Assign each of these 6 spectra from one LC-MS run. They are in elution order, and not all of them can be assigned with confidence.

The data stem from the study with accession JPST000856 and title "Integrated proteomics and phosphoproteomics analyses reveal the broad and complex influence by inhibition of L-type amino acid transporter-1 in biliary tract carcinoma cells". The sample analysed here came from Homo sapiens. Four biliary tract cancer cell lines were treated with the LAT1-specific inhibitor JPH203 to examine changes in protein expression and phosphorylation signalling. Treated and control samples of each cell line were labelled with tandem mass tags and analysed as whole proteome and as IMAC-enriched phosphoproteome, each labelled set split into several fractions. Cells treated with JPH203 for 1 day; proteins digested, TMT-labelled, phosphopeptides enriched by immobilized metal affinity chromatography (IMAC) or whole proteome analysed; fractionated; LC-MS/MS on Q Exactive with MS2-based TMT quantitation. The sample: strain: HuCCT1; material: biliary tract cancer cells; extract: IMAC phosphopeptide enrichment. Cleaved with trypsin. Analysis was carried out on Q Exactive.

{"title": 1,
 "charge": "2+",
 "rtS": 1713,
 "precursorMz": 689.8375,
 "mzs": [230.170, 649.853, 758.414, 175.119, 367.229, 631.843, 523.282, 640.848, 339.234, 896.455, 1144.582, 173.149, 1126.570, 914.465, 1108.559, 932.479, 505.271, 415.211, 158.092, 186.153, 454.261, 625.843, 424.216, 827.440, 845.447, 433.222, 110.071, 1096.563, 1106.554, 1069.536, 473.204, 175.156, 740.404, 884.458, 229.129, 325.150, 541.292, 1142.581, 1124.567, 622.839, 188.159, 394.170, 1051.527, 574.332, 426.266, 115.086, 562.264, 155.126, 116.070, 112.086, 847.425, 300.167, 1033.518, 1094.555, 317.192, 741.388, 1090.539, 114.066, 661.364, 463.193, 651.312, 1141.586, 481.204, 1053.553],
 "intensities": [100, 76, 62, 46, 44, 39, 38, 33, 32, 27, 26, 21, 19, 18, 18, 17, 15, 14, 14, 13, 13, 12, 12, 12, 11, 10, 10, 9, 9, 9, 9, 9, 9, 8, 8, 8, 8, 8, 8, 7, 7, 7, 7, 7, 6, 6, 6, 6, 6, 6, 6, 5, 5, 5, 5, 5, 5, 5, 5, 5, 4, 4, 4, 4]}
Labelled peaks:
  230.170 whole tag
  758.414 y8
  175.119 y1
  367.229 b1
  523.282 b3-H3PO4
  640.848 prec-H3PO4++
  339.234 a1
  914.465 y10-H3PO4
  158.092 y1-NH3
  454.261 b2
  827.440 y9-H3PO4
  433.222 b7-H3PO4++
  110.071 immonium H
  473.204 b7-H2O++
  740.404 y8-H2O
  229.129 y2-NH3
  394.170 b5-H2O++
  574.332 y6
  426.266 a2
  112.086 immonium R-NH3
  300.167 y3-NH3
  317.192 y3
  741.388 y8-NH3
  661.364 y7
Best candidate: [TMT6plex]-HSS[Phospho]PSGTVAAR
Conf.: very strong
Alternatives: none
Explained intensity: 51%; Precursor neutral mass: 1377.660 Da

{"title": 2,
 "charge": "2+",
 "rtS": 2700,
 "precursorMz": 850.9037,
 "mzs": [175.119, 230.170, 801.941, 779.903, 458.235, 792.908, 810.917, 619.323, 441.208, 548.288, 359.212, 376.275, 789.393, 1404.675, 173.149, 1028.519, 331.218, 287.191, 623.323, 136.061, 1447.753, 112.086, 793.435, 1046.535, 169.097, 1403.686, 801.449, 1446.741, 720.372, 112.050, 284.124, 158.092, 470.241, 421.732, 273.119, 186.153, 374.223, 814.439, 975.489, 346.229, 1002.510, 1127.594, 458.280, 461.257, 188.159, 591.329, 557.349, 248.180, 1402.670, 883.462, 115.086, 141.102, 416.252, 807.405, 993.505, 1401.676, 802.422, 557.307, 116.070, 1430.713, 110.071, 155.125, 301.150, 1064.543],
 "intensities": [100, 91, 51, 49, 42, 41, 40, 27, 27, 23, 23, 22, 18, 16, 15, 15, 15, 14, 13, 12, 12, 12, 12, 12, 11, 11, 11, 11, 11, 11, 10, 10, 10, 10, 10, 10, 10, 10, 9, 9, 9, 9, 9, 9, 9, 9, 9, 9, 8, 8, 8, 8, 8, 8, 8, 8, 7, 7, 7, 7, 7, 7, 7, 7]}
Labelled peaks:
  175.119 y1
  230.170 whole tag
  458.235 y4
  619.323 b5
  441.208 y4-NH3
  548.288 b4
  789.393 b7-H2O
  287.191 b1
  112.086 immonium R-NH3
  1046.535 b10-H3PO4
  720.372 b6
  284.124 PAD internal
  158.092 y1-NH3
  273.119 y2-NH3
  374.223 b2
  975.489 b9-H3PO4
  346.229 a2
  461.257 b3
  591.329 a5
  883.462 y9-H3PO4
  807.405 b7
  557.307 y5
Best candidate: [TMT6plex]-GSSSATSVS[Phospho]AVPADR
Conf.: weak
Alternatives: [TMT6plex]-GSSSATS[Phospho]VSAVPADR [weak]
Precursor neutral mass: 1699.793 Da

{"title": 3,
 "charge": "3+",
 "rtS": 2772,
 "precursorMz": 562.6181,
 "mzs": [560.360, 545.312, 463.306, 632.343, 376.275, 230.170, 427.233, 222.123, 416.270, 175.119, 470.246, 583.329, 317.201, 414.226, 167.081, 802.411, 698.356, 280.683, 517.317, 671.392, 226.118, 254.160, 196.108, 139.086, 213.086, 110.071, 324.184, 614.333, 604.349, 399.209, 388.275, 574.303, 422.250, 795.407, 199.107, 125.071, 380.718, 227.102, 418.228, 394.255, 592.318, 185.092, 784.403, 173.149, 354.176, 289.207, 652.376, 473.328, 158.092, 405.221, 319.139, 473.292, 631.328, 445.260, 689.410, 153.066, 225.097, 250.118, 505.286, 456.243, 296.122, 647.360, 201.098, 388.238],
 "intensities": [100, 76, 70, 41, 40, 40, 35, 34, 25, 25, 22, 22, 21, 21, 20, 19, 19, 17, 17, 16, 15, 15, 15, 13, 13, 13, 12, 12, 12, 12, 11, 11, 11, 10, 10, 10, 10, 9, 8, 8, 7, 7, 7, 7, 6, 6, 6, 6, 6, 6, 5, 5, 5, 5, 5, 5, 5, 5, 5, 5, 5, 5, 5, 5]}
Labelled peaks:
  560.360 y3
  545.312 b3
  463.306 y2
  632.343 b4
  376.275 y1
  230.170 whole tag
  416.270 b2
  317.201 b1
  167.081 PS-H2O internal
  802.411 b6-H3PO4
  280.683 y3++
  517.317 a3
  671.392 y4-H2O
  614.333 b4-H2O
  604.349 a4
  388.275 a2
  199.107 PE-CO internal
  227.102 PE internal
  185.092 PS internal
  289.207 a1
Best candidate: [TMT6plex]-SVESTS[Phospho]PEPSK[TMT6plex]
Conf.: strong
Alternatives: [TMT6plex]-SVEST[Phospho]SPEPSK[TMT6plex] [very weak]
Explained intensity: 55%; Precursor neutral mass: 1684.832 Da

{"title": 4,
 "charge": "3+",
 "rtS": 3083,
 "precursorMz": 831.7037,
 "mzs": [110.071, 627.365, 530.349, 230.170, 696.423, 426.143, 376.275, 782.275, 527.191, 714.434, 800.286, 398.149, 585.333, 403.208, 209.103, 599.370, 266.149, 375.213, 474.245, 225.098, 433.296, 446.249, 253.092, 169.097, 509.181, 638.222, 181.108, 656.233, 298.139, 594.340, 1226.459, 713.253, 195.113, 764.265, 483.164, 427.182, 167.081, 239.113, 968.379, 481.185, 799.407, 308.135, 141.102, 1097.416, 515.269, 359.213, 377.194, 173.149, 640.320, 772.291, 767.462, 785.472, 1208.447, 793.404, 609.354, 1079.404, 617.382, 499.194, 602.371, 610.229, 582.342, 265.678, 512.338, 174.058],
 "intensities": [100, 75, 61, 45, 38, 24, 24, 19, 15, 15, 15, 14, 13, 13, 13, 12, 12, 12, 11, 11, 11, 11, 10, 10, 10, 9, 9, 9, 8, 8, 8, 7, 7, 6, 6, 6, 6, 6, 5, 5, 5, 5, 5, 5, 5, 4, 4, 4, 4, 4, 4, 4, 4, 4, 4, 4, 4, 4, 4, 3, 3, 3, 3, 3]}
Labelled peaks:
  110.071 immonium H
  530.349 y3
  230.170 whole tag
  696.423 y5-H3PO4
  426.143 b3
  376.275 y1
  782.275 b7-H2O
  527.191 b4
  800.286 b7
  398.149 a3
  585.333 y10-H3PO4++
  403.208 PPAH internal
  209.103 AH internal
  599.370 y4-H3PO4
  266.149 PPA internal
  474.245 PPAHA internal
  225.098 DH-CO internal
  433.296 y2
  253.092 DH internal
  169.097 PA internal
  509.181 b4-H2O
  638.222 b5-H2O
  181.108 AH-CO internal
  656.233 b5
  298.139 PAE internal
  1226.459 b11
  713.253 b6
  195.113 PP internal
  427.182 PAEE internal
  239.113 HT internal
  968.379 b9
  141.102 PA-CO internal
  1097.416 b10
  377.194 PAHA internal
  772.291 a7
  767.462 y6-H3PO4
  1208.447 b11-H2O
  1079.404 b10-H2O
  499.194 a4
  265.678 y3++
  512.338 y3-H2O
  174.058 b1
Best candidate: [Acetyl]-MDHTEGSPAEEPPAHAPS[Phospho]PGK[TMT6plex]
Conf.: very strong
Alternatives: none
Explained intensity: 75%; Precursor neutral mass: 2492.089 Da

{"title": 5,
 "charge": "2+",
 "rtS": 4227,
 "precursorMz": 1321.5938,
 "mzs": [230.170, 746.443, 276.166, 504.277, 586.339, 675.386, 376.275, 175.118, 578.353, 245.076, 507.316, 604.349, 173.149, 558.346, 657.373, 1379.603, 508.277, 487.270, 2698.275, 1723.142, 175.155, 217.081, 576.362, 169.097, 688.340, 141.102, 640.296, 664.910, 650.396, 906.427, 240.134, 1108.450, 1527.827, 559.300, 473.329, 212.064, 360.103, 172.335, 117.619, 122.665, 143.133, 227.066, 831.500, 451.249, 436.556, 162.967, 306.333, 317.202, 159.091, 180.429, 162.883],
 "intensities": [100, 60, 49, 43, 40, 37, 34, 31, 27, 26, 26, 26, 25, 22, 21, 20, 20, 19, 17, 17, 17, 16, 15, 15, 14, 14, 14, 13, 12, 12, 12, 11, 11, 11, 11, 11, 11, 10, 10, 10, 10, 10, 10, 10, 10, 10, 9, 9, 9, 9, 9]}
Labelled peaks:
  230.170 whole tag
  276.166 y2
  504.277 y4
  586.339 b4-H2O
  675.386 b5
  175.118 y1
  604.349 b4
  657.373 b5-H2O
  487.270 b3-H2O
  906.427 y7
  240.134 APA internal
  317.202 b1
  159.091 immonium W
Best candidate: [TMT6plex]-SSTVAPAQPDGAES[Phospho]EWTDVETR
Conf.: weak
Alternatives: [TMT6plex]-SST[Phospho]VAPAQPDGAESEWTDVETR [very weak]; [TMT6plex]-SS[Phospho]TVAPAQPDGAESEWTDVETR [very weak]
Precursor neutral mass: 2641.173 Da

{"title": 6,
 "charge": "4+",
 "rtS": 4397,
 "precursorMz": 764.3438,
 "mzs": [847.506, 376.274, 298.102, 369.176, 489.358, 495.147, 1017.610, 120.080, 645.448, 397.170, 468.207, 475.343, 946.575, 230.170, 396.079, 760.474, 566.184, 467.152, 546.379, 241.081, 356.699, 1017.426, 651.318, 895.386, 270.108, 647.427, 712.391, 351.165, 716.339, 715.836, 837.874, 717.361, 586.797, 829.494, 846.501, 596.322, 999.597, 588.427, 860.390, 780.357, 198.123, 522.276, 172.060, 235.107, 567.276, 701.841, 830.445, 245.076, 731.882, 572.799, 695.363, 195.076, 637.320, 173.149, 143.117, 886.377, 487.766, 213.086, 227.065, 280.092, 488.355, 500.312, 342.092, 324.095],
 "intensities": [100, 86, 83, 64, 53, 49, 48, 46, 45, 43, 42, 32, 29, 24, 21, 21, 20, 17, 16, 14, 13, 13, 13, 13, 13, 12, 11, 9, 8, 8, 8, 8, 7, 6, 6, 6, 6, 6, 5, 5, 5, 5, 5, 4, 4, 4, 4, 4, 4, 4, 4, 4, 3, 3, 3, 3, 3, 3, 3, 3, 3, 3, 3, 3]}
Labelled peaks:
  376.274 y1
  120.080 immonium F
  475.343 y2
  230.170 whole tag
  546.379 y3
  356.699 b4++
  1017.426 b15-H3PO4++
  651.318 b9-H3PO4++
  895.386 b13-H3PO4++
  647.427 y4
  712.391 b4
  716.339 b10-H3PO4++ isotope
  715.836 b10-H3PO4++
  837.874 b12-H3PO4++
  586.797 b8-H3PO4++
  780.357 b11-H3PO4++
  522.276 b7-H3PO4++
  695.363 b4-NH3
  487.766 b6++
  500.312 b2
Best candidate: [TMT6plex]-NRPDYVS[Phospho]EEEEDDEDFETAVK[TMT6plex]
Conf.: very strong
Alternatives: none
Explained intensity: 30%; Precursor neutral mass: 3053.346 Da